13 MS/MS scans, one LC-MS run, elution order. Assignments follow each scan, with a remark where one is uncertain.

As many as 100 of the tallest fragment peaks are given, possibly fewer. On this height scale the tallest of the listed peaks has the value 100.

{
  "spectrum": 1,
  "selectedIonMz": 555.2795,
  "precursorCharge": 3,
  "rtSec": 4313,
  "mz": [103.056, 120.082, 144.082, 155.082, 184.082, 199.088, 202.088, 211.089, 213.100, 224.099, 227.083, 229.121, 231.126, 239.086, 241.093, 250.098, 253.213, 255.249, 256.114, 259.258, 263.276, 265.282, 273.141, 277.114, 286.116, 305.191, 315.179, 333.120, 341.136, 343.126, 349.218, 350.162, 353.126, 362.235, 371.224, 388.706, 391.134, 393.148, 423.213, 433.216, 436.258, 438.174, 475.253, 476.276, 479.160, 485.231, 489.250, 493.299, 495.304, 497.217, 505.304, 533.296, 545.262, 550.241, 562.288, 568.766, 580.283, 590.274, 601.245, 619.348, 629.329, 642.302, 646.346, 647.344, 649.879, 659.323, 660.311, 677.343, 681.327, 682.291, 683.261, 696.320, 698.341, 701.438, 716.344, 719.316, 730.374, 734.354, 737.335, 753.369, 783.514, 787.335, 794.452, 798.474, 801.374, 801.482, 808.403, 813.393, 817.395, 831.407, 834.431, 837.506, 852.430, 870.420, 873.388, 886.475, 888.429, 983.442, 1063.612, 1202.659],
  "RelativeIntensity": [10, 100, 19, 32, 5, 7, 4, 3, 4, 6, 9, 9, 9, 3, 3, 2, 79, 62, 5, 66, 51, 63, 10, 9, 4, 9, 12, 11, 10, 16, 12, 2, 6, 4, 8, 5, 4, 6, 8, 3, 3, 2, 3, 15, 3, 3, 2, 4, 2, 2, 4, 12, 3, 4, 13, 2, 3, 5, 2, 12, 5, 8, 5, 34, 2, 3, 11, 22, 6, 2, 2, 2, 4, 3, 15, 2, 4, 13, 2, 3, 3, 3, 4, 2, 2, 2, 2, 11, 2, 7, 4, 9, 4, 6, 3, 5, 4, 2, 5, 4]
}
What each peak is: none made
Candidate: no reliable match

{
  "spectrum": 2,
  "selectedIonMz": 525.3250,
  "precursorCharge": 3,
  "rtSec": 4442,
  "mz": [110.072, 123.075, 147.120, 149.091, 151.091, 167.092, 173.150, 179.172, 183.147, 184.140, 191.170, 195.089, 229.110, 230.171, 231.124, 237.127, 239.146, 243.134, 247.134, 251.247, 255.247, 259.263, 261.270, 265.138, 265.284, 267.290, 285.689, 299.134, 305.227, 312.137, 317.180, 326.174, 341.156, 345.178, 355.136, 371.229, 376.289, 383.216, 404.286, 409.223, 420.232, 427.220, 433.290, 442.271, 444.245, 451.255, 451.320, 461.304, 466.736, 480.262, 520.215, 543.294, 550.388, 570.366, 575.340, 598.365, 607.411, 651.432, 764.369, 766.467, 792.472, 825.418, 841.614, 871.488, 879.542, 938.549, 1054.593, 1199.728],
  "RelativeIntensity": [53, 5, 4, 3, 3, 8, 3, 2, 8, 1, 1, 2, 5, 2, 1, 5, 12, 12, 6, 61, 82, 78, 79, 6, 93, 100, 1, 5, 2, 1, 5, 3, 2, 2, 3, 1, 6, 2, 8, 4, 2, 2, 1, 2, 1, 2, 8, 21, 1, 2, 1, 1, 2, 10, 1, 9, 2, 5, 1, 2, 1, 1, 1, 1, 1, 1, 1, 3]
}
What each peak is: y_1 +K(tmtpro) at 451.32; y_2 +V at 550.39; y_3 +T at 651.43; y_4 +D at 766.47; y_5 +L at 879.54; b_1 +(tmtpro)-V at 404.29; b_2 +G at 461.30; b_3 +H at 598.37; a_1 at 376.29; a_3 at 570.37; imm(H) at 110.07
Candidate: (tmtpro)-VGHPLDTVK(tmtpro) - high, 95%
Order taken from the database: none

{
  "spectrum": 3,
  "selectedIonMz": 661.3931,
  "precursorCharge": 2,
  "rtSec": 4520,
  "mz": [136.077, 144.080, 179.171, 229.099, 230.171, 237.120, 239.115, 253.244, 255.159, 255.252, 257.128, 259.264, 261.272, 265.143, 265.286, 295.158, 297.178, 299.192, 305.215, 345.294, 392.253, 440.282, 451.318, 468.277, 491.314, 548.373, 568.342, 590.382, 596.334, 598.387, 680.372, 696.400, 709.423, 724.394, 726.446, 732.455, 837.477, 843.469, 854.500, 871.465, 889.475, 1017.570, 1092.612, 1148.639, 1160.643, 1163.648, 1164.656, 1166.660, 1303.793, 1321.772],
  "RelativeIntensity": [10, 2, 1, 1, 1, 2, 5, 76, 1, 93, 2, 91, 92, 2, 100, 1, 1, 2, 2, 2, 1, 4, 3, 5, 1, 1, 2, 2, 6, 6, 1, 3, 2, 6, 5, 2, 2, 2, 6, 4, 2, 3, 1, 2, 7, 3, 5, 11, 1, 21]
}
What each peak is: y_1 +K(tmtpro) at 451.32; y_2 +F at 598.39; y_4 +AG at 726.45; y_6 +AG at 854.50; b_1 +(tmtpro)-Y at 468.28; b_3 +AG at 596.33; b_5 +AG at 724.39; b_6 +F at 871.47; y_4-NH3 at 709.42; y_6-NH3 at 837.48; a_1 at 440.28; a_3 at 568.34; a_5 at 696.40; a_6 at 843.47; precursor at 1321.77; imm(Y) at 136.08; tag ion at 305.22
Candidate: (tmtpro)-YAGAGFK(tmtpro) - low, 50% or something else - low, 50%

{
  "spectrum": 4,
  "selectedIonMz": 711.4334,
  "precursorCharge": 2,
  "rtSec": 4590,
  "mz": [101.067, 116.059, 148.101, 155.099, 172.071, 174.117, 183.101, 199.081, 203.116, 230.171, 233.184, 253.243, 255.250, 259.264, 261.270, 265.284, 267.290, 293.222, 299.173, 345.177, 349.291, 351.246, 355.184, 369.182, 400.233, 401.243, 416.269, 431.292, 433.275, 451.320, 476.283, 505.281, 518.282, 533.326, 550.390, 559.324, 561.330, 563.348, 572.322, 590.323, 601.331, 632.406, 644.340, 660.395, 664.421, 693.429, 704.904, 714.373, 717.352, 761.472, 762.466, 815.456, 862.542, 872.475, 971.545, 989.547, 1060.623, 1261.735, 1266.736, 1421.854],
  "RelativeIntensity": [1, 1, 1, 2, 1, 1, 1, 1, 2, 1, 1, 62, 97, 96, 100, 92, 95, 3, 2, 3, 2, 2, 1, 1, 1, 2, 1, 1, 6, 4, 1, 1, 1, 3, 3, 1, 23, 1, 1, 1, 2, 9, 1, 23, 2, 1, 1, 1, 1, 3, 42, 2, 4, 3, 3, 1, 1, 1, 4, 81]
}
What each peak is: y_1 +K(tmtpro) at 451.32; y_2 +V at 550.39; y_4 +PD at 762.47; y_7 +AQV at 1060.62; b_2 +(tmtpro)-GA at 433.28; b_3 +Q at 561.33; b_4 +V at 660.40; b_6 +PD at 872.48; b_7 +V at 971.55; a_4 at 632.41; precursor at 1421.85
Candidate: (tmtpro)-GAQVPDVK(tmtpro) - moderate, 65% or something else - very low, 35%

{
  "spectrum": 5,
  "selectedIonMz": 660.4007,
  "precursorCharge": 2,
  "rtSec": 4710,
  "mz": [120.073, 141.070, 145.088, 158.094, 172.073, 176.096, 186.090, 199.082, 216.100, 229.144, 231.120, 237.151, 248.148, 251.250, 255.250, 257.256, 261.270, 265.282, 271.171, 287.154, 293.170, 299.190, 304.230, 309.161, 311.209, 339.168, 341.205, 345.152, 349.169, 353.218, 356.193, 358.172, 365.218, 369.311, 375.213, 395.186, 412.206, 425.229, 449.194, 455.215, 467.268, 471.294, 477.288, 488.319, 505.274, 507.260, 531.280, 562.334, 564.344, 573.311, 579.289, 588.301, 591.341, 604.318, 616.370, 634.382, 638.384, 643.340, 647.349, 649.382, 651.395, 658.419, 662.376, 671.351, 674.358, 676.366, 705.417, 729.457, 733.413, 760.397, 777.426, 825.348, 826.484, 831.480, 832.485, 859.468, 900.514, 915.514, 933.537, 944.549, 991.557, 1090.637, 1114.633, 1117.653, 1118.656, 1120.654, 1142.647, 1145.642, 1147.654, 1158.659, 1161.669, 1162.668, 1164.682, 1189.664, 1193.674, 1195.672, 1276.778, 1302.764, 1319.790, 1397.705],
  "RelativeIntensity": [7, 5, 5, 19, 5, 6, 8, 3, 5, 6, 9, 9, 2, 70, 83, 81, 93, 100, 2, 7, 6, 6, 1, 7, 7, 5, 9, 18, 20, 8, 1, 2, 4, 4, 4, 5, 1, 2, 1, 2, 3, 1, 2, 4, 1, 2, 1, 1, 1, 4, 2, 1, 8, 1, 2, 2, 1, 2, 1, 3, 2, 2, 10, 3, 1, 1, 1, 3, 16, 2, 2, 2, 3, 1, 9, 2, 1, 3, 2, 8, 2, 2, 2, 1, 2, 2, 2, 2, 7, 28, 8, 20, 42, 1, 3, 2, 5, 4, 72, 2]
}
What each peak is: y_4 at 488.32; y_6 +AV at 658.42; y_7 +A at 729.46; y_9 +TN at 944.55; b_3 +(tmtpro)-ATN at 591.34; b_4 +A at 662.38; b_5 +A at 733.41; b_6 +V at 832.49; b_7 +T at 933.54; y_1-NH3 at 158.09; y_4-NH3 at 471.29; y_8-NH3 at 826.48; b_7-H2O at 915.51; a_4 at 634.38; a_5 at 705.42; precursor-H2O++ at 651.40; precursor at 1319.79
Candidate: (tmtpro)-ATNAAVTVLR - moderate, 80% or something else - very low, 20%

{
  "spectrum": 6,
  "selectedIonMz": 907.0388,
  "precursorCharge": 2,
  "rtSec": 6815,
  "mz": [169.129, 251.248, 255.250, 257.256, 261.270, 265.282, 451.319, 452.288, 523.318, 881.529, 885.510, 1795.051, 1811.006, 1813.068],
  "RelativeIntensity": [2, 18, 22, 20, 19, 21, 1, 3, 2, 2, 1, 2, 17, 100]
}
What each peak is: y_1 +K(tmtpro) at 451.32; y_5 at 881.53; b_1 +(tmtpro)-F at 452.29; b_2 +A at 523.32; precursor at 1813.07
Candidate: (tmtpro)-FAPVNVTTEVK(tmtpro) - high, 90%
Order taken from the database: P3-V6, T7-V10

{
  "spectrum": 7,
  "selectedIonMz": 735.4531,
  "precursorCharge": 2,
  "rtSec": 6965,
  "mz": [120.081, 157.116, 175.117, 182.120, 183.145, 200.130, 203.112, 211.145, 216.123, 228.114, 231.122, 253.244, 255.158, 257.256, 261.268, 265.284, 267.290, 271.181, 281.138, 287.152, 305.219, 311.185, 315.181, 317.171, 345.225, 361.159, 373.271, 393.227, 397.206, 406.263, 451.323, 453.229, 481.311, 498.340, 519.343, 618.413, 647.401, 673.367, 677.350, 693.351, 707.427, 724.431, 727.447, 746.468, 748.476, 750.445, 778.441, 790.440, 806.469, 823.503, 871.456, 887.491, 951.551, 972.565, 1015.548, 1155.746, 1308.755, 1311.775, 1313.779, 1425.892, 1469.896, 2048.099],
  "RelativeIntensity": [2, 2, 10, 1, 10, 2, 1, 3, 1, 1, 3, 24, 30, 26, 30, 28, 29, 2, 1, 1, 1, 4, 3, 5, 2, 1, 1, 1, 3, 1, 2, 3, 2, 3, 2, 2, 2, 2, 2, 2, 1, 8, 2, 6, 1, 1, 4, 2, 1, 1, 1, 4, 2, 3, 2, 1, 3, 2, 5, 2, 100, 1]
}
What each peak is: y_1 +R at 175.12; y_4 +PIL at 498.34; y_6 +PE at 724.43; y_7 +V at 823.50; y_8 +Q at 951.55; b_1 +(tmtpro)-T at 406.26; b_2 +I at 519.34; b_3 +Q at 647.40; b_4 +V at 746.47; b_6 +PE at 972.57; y_2-NH3 at 271.18; y_4-NH3 at 481.31; y_7-NH3 at 806.47; precursor at 1469.90
Candidate: (tmtpro)-TIQVPEPILR - high, 90%
Order taken from the database: P5-E6, P7-L9

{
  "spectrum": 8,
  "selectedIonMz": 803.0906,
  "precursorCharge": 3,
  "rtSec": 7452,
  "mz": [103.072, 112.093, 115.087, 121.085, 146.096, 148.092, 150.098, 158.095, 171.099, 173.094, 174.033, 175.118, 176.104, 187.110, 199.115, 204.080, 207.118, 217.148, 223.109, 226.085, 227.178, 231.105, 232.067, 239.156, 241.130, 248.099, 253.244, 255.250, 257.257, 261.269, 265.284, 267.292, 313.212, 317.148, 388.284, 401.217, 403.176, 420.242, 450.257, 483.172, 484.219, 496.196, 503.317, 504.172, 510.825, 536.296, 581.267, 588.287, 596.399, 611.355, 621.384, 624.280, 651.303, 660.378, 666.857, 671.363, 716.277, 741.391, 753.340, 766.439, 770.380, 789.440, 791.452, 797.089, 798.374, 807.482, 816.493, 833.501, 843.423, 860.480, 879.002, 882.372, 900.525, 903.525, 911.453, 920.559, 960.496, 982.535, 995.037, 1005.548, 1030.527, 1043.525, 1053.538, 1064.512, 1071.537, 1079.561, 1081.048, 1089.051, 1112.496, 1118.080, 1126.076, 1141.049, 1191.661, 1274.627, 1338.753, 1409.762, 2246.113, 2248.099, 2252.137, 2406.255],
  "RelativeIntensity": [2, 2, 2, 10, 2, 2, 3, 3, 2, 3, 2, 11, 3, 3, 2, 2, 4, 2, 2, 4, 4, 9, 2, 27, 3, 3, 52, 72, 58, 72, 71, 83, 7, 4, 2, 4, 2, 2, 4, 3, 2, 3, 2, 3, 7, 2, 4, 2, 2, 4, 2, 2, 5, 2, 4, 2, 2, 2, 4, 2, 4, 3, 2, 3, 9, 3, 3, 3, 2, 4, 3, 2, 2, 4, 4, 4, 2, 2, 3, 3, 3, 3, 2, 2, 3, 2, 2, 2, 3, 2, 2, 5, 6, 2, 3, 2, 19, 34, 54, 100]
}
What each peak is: y_1 +R at 175.12; y_3 +PE at 401.22; y_4 +K(tmtpro) at 833.50; y_5 +S at 920.56; y_8 +GDV at 1191.66; y_9 +F at 1338.75; y_10 +A at 1409.76; b_1 +(tmtpro)-D at 420.24; b_3 +C(cam)A at 651.30; b_4 +F at 798.37; b_5 +L at 911.45; y_1-NH3 at 158.10; y_4-NH3 at 816.49; y_5-NH3 at 903.53; b_13-H2O++ at 995.04; a_4 at 770.38; precursor-H2O+++ at 797.09
Candidate: (tmtpro)-DC(cam)AFLSAFGDVSK(tmtpro)PER - high, 90%
Order taken from the database: C2-A3, G9-V11, P14-E15

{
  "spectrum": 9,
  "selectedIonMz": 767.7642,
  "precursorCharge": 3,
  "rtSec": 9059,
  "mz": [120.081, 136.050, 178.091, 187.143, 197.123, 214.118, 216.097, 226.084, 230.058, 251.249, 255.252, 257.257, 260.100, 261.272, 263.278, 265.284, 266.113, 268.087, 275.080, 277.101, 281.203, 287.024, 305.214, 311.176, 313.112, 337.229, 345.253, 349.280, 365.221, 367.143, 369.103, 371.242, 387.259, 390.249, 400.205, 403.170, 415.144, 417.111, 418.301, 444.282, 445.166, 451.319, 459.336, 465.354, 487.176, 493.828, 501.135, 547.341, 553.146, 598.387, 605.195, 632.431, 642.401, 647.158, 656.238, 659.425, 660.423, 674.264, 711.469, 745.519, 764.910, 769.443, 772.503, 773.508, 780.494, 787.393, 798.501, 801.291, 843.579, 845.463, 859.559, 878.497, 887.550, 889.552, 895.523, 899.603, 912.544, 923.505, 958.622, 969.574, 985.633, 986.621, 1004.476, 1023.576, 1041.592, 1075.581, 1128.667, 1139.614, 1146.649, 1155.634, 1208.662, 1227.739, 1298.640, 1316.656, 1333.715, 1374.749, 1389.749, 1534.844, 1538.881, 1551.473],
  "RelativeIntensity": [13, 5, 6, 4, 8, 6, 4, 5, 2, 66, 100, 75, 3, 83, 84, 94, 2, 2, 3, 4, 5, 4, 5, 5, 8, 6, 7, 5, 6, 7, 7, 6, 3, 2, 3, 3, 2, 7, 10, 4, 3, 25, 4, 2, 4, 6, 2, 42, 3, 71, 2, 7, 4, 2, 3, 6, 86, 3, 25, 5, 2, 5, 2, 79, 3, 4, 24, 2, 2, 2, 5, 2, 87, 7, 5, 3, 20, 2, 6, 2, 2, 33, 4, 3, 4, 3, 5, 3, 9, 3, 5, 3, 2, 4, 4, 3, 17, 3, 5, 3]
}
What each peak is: y_1 +K(tmtpro) at 451.32; y_2 +F at 598.39; y_3 +L at 711.47; y_4 +S at 798.50; y_5 +N at 912.54; y_6 +E at 1041.59; y_7 +N at 1155.63; b_1 +(tmtpro)-L at 418.30; b_2 +E at 547.34; b_3 +L at 660.42; b_4 +I at 773.51; b_5 +N at 887.55; b_6 +V at 986.62; b_7 +C(cam) at 1146.65; b_9 +NE at 1389.75; y_4-H2O at 780.49; y_5-NH3 at 895.52; y_6-H2O at 1023.58; y_8-NH3 at 1298.64; a_3 at 632.43; a_5 at 859.56; a_6 at 958.62; internal NV at 214.12; internal C(cam)N at 275.08; internal NENS at 445.17; imm(F) at 120.08; tag ion at 305.21
Candidate: (tmtpro)-LELINVC(cam)NENSLFK(tmtpro) - very high, 99%
Order taken from the database: none

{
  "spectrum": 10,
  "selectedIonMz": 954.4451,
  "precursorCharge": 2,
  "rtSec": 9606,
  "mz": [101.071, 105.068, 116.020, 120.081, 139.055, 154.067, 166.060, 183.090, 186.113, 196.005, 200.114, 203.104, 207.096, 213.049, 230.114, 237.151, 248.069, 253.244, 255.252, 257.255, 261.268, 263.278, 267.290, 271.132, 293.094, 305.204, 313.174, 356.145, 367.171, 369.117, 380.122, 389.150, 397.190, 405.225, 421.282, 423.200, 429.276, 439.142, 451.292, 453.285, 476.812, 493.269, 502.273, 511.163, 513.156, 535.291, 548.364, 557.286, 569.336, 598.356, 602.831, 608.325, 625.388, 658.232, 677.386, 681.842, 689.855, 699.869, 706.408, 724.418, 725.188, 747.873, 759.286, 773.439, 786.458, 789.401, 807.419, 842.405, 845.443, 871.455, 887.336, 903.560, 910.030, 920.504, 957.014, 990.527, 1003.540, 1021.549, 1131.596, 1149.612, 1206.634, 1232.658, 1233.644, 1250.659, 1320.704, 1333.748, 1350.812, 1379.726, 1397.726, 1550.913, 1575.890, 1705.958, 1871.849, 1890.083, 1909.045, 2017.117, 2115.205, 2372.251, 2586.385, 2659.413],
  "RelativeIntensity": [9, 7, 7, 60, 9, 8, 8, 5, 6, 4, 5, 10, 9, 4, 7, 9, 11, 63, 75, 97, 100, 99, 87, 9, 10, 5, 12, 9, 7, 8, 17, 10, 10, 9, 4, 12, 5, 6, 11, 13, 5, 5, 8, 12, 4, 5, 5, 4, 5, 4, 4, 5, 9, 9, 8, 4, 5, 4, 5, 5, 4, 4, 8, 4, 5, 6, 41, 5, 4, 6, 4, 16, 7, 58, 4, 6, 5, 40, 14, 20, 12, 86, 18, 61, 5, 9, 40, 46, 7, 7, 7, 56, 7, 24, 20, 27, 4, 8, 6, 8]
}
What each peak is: y_2 +C(cam)N at 293.09; y_3 +S at 380.12; y_4 +M at 511.16; y_5 +F at 658.23; y_6 +T at 759.29; y_7 +Q at 887.34; b_4 at 807.42; b_5 +L at 920.50; b_6 +T at 1021.55; b_7 +Q at 1149.61; b_8 +T at 1250.66; b_9 +F at 1397.73; b_4-H2O at 789.40; b_6-H2O at 1003.54; b_7-H2O at 1131.60; b_8-H2O at 1232.66; b_9-H2O at 1379.73; internal PEE at 356.15; imm(Q) at 101.07; imm(F) at 120.08
Candidate: (tmtpro)-FPEELTQTFMSC(cam)N - very high, 99%
Order taken from the database: F1-E4, C12-N13

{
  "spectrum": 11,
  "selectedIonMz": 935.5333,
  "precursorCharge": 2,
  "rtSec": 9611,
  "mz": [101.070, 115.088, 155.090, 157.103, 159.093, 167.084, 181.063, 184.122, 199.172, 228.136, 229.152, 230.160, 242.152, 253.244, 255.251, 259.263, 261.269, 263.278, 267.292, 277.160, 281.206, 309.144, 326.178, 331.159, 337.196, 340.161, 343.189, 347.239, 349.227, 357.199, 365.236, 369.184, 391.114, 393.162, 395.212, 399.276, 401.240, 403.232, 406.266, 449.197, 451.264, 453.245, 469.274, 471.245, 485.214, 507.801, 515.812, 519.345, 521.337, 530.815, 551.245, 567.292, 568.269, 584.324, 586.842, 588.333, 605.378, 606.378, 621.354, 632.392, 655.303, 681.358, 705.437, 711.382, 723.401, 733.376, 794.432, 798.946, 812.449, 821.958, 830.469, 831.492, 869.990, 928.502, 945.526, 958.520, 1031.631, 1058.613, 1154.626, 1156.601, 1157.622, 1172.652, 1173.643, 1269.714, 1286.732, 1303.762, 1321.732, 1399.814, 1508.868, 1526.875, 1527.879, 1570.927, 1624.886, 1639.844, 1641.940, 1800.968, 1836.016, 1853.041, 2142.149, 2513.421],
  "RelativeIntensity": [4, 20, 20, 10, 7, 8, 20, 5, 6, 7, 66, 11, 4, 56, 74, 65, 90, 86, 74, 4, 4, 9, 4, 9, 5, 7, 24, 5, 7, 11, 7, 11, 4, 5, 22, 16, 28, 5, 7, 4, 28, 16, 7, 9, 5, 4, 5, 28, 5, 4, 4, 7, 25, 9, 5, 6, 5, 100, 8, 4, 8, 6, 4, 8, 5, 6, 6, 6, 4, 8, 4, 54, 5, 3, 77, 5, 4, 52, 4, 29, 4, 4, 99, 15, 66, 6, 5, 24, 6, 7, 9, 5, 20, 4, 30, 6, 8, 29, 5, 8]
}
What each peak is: y_2 +PL at 229.15; y_7 at 812.45; b_1 +(tmtpro)-T at 406.27; b_2 +I at 519.35; b_3 +S at 606.38; b_5 +PQ at 831.49; b_6 +N at 945.53; b_7 +I at 1058.61; b_8 +D at 1173.64; b_9 +I at 1286.73; b_10 +L at 1399.81; b_11 +Q at 1527.88; b_12 +N at 1641.94; y_4-H2O at 453.25; y_7-H2O at 794.43; b_6-NH3 at 928.50; b_8-NH3 at 1156.60; b_9-NH3 at 1269.71; b_12-NH3 at 1624.89; internal PQN at 340.16; internal ILQN at 469.27; internal PQNID at 568.27; internal PQNIDI at 681.36; imm(Q) at 101.07
Candidate: (tmtpro)-TISPQNIDILQNPL - very high, 99%
Order taken from the database: P4-Q5, P13-L14

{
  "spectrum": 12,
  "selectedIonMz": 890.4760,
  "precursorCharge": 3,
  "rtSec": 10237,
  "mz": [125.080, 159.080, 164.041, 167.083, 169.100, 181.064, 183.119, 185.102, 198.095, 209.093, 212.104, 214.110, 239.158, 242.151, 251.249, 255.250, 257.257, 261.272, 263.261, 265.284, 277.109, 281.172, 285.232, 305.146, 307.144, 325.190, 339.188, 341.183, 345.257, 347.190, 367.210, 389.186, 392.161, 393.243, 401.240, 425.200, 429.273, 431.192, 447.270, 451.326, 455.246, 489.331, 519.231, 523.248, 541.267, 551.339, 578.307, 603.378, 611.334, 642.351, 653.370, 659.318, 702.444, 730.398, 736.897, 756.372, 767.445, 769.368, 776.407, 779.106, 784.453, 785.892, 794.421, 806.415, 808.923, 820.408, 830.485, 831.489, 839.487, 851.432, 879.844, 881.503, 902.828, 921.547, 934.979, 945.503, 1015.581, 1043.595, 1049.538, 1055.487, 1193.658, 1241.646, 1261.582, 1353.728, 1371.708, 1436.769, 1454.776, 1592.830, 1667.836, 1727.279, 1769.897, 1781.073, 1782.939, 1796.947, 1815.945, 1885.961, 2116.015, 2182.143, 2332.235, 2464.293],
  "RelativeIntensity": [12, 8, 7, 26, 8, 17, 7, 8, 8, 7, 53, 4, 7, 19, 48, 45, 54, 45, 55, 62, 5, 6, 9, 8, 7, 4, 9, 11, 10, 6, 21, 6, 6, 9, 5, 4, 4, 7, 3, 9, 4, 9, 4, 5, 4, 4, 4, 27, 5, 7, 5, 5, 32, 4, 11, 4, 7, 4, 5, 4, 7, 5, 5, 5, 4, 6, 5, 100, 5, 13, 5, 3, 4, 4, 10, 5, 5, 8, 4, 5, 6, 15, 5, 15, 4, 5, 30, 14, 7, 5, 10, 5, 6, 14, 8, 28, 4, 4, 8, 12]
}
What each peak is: y_3 +SQL at 347.19; y_7 at 784.45; b_2 +(tmtpro)-AL at 489.33; b_3 +N at 603.38; b_4 +V at 702.44; b_5 +E at 831.49; b_11 at 1353.73; b_12 +T at 1454.78; b_16 at 1885.96; y_2-H2O at 242.15; b_12-H2O at 1436.77; internal PD(-h2o)GTGL at 523.25
Candidate: (tmtpro)-ALNVEPD(-h2o)GTGLTC(cam)SLAPNIISQL - very low, 20% or (tmtpro)-ALNVEPDGT(-h2o)GLTC(cam)SLAPNIISQL - very low, 15% or something else - moderate, 65%

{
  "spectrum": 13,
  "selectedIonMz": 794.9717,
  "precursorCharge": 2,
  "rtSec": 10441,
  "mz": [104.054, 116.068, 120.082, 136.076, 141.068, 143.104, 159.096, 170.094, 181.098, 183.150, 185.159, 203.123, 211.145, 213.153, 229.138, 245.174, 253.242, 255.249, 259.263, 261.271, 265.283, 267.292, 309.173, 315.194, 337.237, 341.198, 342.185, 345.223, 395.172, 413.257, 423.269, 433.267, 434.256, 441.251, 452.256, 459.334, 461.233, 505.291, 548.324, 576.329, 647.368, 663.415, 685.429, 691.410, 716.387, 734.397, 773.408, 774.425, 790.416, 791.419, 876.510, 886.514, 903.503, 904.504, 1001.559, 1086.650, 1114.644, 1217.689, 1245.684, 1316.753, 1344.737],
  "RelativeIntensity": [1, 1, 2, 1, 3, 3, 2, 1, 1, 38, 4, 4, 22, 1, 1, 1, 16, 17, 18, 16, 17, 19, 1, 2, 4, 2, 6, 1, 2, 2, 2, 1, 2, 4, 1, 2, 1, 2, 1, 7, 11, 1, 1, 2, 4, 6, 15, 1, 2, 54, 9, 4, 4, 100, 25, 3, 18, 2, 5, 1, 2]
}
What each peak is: y_6 at 685.43; b_1 +(tmtpro)-E at 434.26; b_2 +A at 505.29; b_3 +A at 576.33; b_4 +A at 647.37; b_5 +S at 734.40; b_6 +G at 791.42; b_7 +L at 904.50; b_8 +P at 1001.56; b_9 +L at 1114.64; b_10 +M at 1245.68; b_11 +V at 1344.74; b_5-H2O at 716.39; b_6-H2O at 773.41; a_7 at 876.51; a_9 at 1086.65; a_10 at 1217.69; a_11 at 1316.75; internal LP-CO at 183.15; internal LP at 211.15; internal PLM at 342.19; internal PLMV at 441.25; imm(M) at 104.05
Candidate: (tmtpro)-EAAASGLPLMVII - very high, 99%
Order taken from the database: none

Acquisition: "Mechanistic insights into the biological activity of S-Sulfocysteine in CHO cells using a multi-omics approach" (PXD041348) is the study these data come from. The biological source of the sample is Cricetulus griseus. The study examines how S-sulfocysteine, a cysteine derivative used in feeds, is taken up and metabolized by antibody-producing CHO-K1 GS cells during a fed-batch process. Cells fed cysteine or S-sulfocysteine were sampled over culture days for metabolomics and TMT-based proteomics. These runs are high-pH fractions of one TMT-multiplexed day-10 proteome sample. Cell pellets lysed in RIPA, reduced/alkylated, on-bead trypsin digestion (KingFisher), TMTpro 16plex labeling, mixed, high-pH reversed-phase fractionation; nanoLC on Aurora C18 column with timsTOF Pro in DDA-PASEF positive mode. The sample: run type: fraction series; strain: CHO-K1 GS; material: cells; extract: tryptic peptides, high pH reversed-phase fraction; fraction: fraction 3. Enzyme used for proteolysis: trypsin. These spectra were measured on timsTOF Pro.